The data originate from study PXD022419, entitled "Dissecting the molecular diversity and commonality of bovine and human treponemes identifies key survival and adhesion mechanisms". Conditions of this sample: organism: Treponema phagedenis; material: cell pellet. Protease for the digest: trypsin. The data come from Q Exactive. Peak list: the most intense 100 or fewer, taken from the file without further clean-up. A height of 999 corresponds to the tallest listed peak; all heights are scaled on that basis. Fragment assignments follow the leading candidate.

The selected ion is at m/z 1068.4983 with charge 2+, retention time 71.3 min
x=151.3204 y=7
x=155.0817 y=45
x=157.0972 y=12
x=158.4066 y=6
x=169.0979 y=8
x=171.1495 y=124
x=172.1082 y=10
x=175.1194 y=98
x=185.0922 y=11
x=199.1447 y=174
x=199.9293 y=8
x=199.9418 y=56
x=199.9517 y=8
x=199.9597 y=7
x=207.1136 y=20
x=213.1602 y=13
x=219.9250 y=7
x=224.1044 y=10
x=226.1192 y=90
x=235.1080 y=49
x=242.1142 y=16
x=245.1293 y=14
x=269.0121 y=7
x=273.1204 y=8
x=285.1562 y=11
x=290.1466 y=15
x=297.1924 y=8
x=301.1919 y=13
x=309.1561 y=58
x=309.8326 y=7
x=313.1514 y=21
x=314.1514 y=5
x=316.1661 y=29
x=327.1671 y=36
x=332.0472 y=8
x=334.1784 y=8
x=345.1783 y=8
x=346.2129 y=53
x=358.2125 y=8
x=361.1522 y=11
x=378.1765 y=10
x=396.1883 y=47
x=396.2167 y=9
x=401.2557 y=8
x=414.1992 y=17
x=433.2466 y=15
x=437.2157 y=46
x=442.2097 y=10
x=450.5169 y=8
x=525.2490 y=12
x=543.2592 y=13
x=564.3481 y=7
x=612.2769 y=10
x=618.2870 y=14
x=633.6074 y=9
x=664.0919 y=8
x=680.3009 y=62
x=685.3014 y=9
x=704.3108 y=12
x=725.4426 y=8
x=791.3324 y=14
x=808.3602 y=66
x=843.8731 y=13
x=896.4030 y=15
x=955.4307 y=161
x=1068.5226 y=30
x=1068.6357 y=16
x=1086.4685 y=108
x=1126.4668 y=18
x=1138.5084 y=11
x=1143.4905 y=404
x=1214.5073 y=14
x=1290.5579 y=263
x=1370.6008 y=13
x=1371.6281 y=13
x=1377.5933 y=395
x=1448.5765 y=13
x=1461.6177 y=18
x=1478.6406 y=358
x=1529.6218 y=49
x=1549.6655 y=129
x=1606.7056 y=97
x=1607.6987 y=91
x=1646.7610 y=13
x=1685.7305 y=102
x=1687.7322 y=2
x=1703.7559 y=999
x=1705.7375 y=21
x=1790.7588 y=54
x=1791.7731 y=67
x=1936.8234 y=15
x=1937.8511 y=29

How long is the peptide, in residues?
Residues: 19.

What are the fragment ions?
155.08 internal-PG, 157.10 internal-SP-CO, 171.15 a2, 175.12 y1, 185.09 internal-SP, 199.14 b2, 207.11 internal-FS-CO, 224.10 internal-SPG-H2O, 226.12 internal-PGA, 235.11 internal-FS, 242.11 internal-SPG, 273.12 y2-NH3, 290.15 y2, 313.15 internal-SPGA, 314.15 internal-SPGA iso1, 316.17 internal-VFS-H2O, 327.17 internal-PGAT, 334.18 internal-VFS, 346.21 b3, 414.20 internal-PGATS, 433.25 b4, 437.22 y3, 680.30 y5, 791.33 y6-NH3, 808.36 y6, 843.87 y15-NH3++, 955.43 y7, 1086.47 y8, 1126.47 y9-NH3, 1143.49 y9, 1290.56 y10, 1377.59 y11, 1461.62 y12-NH3, 1478.64 y12, 1549.67 y13, 1606.71 y14, 1607.70 y14 iso1, 1685.73 y15-H2O, 1703.76 y15, 1937.85 y17

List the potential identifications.
VVFSPGATSFGMFQNEFDR (confidence 99%)

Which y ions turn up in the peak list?
y1, y2, y3, y5, y6, y7, y8, y9, y10, y11, y12, y13, y14, y15 and y17.

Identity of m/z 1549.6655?
m/z 1549.6655 represents y13, namely the last 13 residues (ATSFGMFQNEFDR), charge 1+.